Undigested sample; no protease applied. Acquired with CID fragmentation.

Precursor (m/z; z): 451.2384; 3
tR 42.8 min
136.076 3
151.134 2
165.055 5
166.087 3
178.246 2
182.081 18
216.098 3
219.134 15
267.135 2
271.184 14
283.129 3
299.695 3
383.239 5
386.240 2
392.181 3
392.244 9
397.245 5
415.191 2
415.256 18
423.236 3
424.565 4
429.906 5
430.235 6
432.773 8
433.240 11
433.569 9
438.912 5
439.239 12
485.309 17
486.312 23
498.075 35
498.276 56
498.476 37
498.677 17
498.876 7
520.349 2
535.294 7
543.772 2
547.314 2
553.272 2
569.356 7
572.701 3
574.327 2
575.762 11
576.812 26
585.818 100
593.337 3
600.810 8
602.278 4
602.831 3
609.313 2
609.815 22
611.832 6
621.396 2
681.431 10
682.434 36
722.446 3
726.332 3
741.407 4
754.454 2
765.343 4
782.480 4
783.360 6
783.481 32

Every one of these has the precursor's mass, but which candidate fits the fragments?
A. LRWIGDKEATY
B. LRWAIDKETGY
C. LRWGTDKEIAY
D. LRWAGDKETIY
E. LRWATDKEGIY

Answer: A
Count of matched b and y ions: 9 for A, 2 for B, 2 for C, 2 for D and 3 for E.

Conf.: very high, 99%
Ion assignments:
imm(Y): 136.08
y1: 182.08
y2: 283.13
y7²⁺: 392.18
b9²⁺: 535.29
b4: 569.36
b10-H2O²⁺: 576.81
b10²⁺: 585.82
y6: 726.33
b6: 741.41
y7-H2O: 765.34
y7: 783.36
Apparently also in the isolation window: KLGSVPVTV (2+, m/z 450.28): y2 219.13, b4 386.24, y4 415.26, b5 485.31, b7 681.43, b8 782.48